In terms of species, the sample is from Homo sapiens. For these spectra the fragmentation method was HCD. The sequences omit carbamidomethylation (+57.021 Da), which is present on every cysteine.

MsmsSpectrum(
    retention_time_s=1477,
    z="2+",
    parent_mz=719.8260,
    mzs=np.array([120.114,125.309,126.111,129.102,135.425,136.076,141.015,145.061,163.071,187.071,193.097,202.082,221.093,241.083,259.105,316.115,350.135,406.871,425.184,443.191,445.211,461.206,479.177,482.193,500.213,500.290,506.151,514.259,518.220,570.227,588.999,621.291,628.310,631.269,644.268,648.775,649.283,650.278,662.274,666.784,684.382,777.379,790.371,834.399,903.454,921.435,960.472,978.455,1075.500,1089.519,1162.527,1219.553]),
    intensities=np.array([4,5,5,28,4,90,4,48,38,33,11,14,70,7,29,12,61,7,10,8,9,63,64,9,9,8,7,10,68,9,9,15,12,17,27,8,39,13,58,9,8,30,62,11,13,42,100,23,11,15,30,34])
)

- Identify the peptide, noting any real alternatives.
  YGEEGLKGSGPSGGSG
Probability: 99%

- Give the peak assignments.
  136.076 -> imm(Y) | 145.061 -> y(2)-H2O | 163.071 -> y(2) | 187.071 -> internal-GE | 193.097 -> a(2) | 202.082 -> y(3)-H2O | 221.093 -> b(2) | 259.105 -> y(4)-H2O | 316.115 -> internal-GEE | 350.135 -> b(3) | 443.191 -> y(6)-H2O | 461.206 -> y(6) | 479.177 -> b(4) | 500.213 -> y(7)-H2O | 518.220 -> y(7) | 621.291 -> a(6) | 631.269 -> b(6)-H2O | 644.268 -> y(9)-H2O | 649.283 -> b(6) | 662.274 -> y(9) | 777.379 -> b(7) | 790.371 -> y(10) | 834.399 -> b(8) | 903.454 -> y(11) | 921.435 -> b(9) | 960.472 -> y(12) | 978.455 -> b(10) | 1075.500 -> b(11) | 1089.519 -> y(13) | 1162.527 -> b(12) | 1219.553 -> b(13)